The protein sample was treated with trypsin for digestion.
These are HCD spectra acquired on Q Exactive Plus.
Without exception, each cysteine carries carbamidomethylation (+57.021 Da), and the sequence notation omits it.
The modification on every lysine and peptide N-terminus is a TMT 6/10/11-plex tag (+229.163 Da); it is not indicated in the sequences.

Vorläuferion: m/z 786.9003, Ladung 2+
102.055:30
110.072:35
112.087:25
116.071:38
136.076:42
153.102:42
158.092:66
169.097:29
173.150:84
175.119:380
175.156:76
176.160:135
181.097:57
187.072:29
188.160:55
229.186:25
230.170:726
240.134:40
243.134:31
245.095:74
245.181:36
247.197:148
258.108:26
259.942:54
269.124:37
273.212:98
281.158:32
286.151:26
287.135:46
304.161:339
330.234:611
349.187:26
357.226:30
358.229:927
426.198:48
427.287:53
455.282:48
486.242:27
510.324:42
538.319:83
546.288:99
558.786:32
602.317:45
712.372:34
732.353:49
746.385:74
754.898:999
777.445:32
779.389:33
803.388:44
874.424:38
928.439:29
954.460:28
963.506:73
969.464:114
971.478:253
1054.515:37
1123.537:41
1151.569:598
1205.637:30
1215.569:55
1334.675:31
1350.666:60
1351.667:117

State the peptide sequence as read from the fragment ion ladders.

For precursor m/z 786.9003 and charge 2+: neutral mass 1571.786 Da.

y series, C-terminal end first, starting from the mass of water plus a proton (19.018):
y1 175.119: +156.101 = R
y2 304.161: +129.042 = E
y4 546.288: +242.127 = maybe E + L/I; order not shown
y(n) 732.353: +186.065 = maybe W, or A + D, or E + G; order not shown
y(n) 803.388: +71.035 = A
y(n) 874.424: +71.036 = A
y(n) 971.478: +97.054 = P
y(n) 1215.569: +244.091 = maybe M(+15.99) + P; order not shown
Whole peptide (MH+) minus the last y ion: 357.22 = Q with the terminal +229.16

b-ion ladder, read starting at the N-terminus, from a single proton (1.007):
b1 358.229: +357.222 = Q with the terminal +229.16
b2 455.282: +97.053 = P
b3 602.317: +147.035 = M(+15.99)

Reading, N- to C-terminus: QPM[+15.9949]PAA(186.065 Da)(242.127 Da)ER (unresolved stretches are given as masses).

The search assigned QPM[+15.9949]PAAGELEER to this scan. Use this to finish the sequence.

186.065 = GE (calculated 186.064)
242.127 = LE (calculated 242.127)
Total: 1571.782 Da calculated, 1571.786 Da from the precursor.

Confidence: 0.90
Annotation: 175.119 is y1; 304.161 is y2; 546.288 is y4; 732.353 is y6; 803.388 is y7; 874.424 is y8; 971.478 is y9; 486.242 is y9++; 1215.569 is y11; 358.229 is b1; 455.282 is b2; 602.317 is b3; 158.092 is y1-NH3; 286.151 is y2-H2O; 287.135 is y2-NH3; 954.460 is y9-NH3; 1054.515 is y10-CH4SO; 1151.569 is y11-CH4SO; 538.319 is b3-CH4SO; 777.445 is b6-CH4SO; 963.506 is b8-CH4SO; 1205.637 is b10-CH4SO; 1334.675 is b11-CH4SO; 330.234 is a1; 427.287 is a2; 754.898 is parent-CH4SO++; 169.097 is internal-PA; 187.072 is internal-GE; 240.134 is internal-PAA; 243.134 is internal-EL; 245.095 is internal-PM[+15.9949]; 258.108 is internal-AGE; 426.198 is internal-PAAGE; 102.055 is imm E; 112.087 is imm R-NH3; 230.170 is tag ion